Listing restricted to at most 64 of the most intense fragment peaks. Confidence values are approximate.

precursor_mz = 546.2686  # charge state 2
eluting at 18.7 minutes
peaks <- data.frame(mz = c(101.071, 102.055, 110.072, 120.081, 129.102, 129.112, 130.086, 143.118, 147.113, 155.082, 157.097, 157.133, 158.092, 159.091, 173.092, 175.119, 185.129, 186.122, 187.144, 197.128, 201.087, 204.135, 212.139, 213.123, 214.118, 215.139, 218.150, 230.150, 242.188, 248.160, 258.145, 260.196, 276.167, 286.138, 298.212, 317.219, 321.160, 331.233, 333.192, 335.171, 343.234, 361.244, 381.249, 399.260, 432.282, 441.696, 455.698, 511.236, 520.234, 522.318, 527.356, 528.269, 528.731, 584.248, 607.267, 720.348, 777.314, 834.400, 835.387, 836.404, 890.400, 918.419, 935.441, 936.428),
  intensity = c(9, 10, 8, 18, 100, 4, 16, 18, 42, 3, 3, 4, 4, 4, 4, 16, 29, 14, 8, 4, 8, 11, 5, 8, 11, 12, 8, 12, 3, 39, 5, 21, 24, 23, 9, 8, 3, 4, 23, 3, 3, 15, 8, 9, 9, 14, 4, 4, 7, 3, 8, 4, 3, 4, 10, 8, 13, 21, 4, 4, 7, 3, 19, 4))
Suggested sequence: (cam)-VTNLSEDTR, fairly high
Molecular formula: C43H74N14O19 | Theoretical neutral mass: 1090.5255 Da | Precursor error: -2.6 ppm | Matched intensity: 33% | Neutral mass: 1090.523 Da | Residues the ladder does not order: E6-D7
What each peak is: [(102.055, "E immonium"), (129.102, "a1+"), (129.112, "R immonium"), (157.097, "b1+"), (158.092, "y1-NH3+"), (175.119, "y1+"), (230.150, "a2+"), (258.145, "b2+"), (276.167, "y2+"), (520.234, "y4+"), (607.267, "y5+"), (720.348, "y6+"), (834.400, "y7+"), (918.419, "y8-NH3+"), (935.441, "y8+")]

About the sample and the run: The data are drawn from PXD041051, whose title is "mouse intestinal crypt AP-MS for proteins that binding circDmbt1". Organism: Mus musculus. Experimental condition: material: intestinal crypt protein extract; treatment: circDmbt1 RNA probe pull-down; extract: biotin RNA probe pull-down eluate. The digestion used trypsin. Instrument: Q Exactive (fragmentation by HCD).